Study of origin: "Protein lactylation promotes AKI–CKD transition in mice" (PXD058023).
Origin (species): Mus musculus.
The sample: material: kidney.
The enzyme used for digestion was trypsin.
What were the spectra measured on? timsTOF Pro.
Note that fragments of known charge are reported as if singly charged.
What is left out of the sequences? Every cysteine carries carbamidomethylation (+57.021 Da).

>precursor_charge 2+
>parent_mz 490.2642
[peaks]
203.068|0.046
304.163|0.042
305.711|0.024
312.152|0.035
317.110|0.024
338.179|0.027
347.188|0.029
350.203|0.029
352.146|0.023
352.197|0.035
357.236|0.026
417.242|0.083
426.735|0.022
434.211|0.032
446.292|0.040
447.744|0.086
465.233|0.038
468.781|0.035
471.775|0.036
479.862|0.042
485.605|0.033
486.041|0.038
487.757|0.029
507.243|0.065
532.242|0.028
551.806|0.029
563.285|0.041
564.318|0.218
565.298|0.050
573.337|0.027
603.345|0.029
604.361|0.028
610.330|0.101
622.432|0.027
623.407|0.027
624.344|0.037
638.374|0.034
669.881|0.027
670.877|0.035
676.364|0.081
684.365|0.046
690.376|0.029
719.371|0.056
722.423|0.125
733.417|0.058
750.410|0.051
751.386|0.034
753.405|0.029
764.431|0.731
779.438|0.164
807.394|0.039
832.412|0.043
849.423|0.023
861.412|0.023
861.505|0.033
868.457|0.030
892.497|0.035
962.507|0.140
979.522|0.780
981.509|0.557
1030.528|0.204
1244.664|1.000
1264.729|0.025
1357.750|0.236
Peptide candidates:
1) SQK[+72.0211]FIER | 75%
Identified fragments:
304.163 → y(2)+
417.242 → y(3)+
563.285 → b(4)+
564.318 → y(4)+
676.364 → b(5)+
764.431 → y(5)+
892.497 → y(6)+
979.522 → precursor+